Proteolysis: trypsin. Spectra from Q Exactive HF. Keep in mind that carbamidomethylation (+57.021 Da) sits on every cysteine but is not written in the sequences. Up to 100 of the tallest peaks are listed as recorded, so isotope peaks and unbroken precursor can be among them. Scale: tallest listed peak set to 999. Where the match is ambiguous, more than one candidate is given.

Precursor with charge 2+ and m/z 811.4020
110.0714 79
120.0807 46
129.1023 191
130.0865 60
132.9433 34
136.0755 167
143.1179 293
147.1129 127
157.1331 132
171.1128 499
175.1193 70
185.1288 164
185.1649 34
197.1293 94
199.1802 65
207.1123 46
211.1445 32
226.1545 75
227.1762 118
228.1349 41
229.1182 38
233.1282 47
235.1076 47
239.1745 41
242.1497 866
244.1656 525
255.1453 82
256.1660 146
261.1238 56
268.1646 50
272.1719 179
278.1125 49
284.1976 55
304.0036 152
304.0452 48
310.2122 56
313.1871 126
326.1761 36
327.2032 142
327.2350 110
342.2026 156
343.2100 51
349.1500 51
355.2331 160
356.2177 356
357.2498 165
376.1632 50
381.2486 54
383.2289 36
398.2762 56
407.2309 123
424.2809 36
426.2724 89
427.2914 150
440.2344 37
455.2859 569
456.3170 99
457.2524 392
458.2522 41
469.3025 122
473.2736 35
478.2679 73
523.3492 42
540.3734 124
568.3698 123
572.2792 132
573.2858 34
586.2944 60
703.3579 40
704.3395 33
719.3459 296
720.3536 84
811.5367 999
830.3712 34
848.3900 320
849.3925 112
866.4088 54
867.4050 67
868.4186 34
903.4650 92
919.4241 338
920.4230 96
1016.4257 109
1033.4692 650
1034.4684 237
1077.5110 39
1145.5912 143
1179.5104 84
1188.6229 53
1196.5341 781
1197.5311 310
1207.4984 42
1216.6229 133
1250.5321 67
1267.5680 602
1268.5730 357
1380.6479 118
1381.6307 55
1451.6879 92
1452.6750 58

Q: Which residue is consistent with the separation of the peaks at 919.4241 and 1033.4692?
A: Gap: 114.0451 | Match: asparagine (N) | Residue mass: 114.0429

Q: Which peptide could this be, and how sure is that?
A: AVALAYNAEFDNAPR
Chance of being right: 99%

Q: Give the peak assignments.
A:
120.08  imm. F
136.08  imm. Y
143.12  a2
157.13  AL-CO internal
171.11  b2
175.12  y1
185.13  AL internal
207.11  AY-CO internal
235.11  AY internal
242.15  b3
255.15  y2-NH3
256.17  ALA internal
272.17  y2
278.11  YN internal
284.20  VAL internal
349.15  AYN internal
355.23  b4
398.28  a5
426.27  b5
457.25  y4
458.25  y4 isotope
572.28  y5
573.29  y5 isotope
719.35  y6
720.35  y6 isotope
830.37  y7-H2O
848.39  y7
849.39  y7 isotope
903.47  b9
919.42  y8
920.42  y8 isotope
1033.47  y9
1034.47  y9 isotope
1179.51  y10-NH3
1196.53  y10
1197.53  y10 isotope
1250.53  y11-NH3
1267.57  y11
1268.57  y11 isotope
1380.65  y12
1451.69  y13

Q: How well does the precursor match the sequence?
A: Error -0.1 ppm vs. calculated m/z 811.4021.

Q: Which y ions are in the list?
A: y1, y2, y4, y5, y6, y7, y8, y9, y10, y11, y12 and y13.